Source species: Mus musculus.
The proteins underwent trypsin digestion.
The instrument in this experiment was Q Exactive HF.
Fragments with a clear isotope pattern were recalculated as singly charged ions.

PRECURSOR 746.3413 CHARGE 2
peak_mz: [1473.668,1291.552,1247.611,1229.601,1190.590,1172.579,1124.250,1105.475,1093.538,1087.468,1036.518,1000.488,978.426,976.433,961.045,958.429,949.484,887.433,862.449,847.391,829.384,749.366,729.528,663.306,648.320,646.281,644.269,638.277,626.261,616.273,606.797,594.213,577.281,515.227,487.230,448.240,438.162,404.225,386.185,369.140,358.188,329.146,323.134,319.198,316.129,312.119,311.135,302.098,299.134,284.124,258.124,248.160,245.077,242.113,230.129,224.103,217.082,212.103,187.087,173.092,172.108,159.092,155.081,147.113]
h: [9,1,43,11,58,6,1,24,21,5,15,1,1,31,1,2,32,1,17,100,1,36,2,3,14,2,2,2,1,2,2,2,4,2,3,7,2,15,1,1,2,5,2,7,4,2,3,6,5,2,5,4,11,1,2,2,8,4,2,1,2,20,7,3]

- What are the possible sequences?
  1. DEGPGSSITAEEATK, probability 0.99

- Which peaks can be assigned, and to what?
  147.113 (y1), 248.160 (y2), 319.198 (y3), 448.240 (y4), 577.281 (y5), 648.320 (y6), 749.366 (y7), 862.449 (y8), 949.484 (y9), 1036.518 (y10), 1093.538 (y11), 1190.590 (y12), 1247.611 (y13), 245.077 (b2), 302.098 (b3), 1172.579 (y12-18), 1229.601 (y13-18), 438.162 (b5-18), 217.082 (a2), 155.081 (int(GP)), 173.092 (int(TA)), 212.103 (int(GPG)), 224.103 (int(PGS-18)), 242.113 (int(PGS)), 284.124 (int(EGP)), 299.134 (int(GPGS)), 329.146 (int(PGSS))

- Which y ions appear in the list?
  y1, y2, y3, y4, y5, y6, y7, y8, y9, y10, y11, y12 and y13.